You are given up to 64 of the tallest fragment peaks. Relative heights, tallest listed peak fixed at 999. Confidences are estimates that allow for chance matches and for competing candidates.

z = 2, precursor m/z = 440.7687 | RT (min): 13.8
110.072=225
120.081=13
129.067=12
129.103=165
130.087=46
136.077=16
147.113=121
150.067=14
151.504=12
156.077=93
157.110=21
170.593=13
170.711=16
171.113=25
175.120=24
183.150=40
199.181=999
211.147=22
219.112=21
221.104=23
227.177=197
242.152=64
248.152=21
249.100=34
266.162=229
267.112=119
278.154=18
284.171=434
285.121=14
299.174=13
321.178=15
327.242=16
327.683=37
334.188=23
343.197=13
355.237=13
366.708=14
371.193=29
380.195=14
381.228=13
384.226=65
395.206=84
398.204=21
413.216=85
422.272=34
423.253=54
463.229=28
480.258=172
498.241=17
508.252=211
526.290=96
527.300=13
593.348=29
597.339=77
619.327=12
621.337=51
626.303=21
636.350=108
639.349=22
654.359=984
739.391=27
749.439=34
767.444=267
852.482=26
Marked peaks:
m/z 147.113: y1 +K
m/z 284.171: y2 +H
m/z 413.216: y3 +E
m/z 597.339: y5 +AL
m/z 299.174: y5²⁺
m/z 654.359: y6 +G
m/z 327.683: y6²⁺
m/z 767.444: y7 +L
m/z 384.226: y7²⁺
m/z 227.177: b2 +LL
m/z 355.237: b4 +GA
m/z 129.103: y1-H2O
m/z 130.087: y1-NH3
m/z 266.162: y2-H2O
m/z 395.206: y3-H2O
m/z 636.350: y6-H2O
m/z 749.439: y7-H2O
m/z 199.181: a2
m/z 327.242: a4
m/z 129.067: int(GA)
m/z 171.113: int(LG)
m/z 242.152: int(LGA)
m/z 249.100: int(EH-H2O)
m/z 267.112: int(EH)
m/z 371.193: int(GALE)
m/z 380.195: int(LEH)
m/z 110.072: imm H
Top hit: LLGALEHK
Reliability: 99%
Other contenders: none close
Calculated mass: 879.5178 Da | Intensity explained: 78%

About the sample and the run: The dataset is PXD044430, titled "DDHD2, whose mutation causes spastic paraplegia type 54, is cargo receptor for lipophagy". This sample is of Homo sapiens origin. Sample conditions: strain: 293T; material: cell lysate; genotype: FLAG-DDHD2 overexpression; treatment: oleic acid; extract: anti-FLAG immunoprecipitation. Digestion was done with trypsin. The instrument was Orbitrap Fusion Lumos, and the fragmentation method was HCD.